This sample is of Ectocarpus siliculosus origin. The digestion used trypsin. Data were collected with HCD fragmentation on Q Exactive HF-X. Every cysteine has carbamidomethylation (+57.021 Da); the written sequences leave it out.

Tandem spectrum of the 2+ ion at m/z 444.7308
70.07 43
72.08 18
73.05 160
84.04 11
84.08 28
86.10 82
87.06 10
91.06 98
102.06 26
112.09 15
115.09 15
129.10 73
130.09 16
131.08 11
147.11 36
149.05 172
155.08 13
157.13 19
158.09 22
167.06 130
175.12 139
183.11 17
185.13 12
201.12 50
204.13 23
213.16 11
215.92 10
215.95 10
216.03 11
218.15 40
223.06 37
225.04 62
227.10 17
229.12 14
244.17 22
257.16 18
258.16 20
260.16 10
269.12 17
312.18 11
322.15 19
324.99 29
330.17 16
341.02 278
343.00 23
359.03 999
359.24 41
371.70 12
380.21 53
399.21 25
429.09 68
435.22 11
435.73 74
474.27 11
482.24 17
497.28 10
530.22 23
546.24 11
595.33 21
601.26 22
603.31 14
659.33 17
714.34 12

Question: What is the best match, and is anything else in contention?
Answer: EREDALR
Estimated confidence: 0.99

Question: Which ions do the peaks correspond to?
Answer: imm(E-H2O) 84.04, imm(L/I) 86.10, a1+ 102.06, imm(R-NH3) 112.09, y1-NH3+ 158.09, y1+ 175.12, a2+ 258.16, b2-NH3+ 269.12, y3+ 359.24, y6-NH3++ 371.70, y6++ 380.21, p-H2O++ 435.73, y4+ 474.27, b4+ 530.22, b5+ 601.26, y5+ 603.31, b6+ 714.34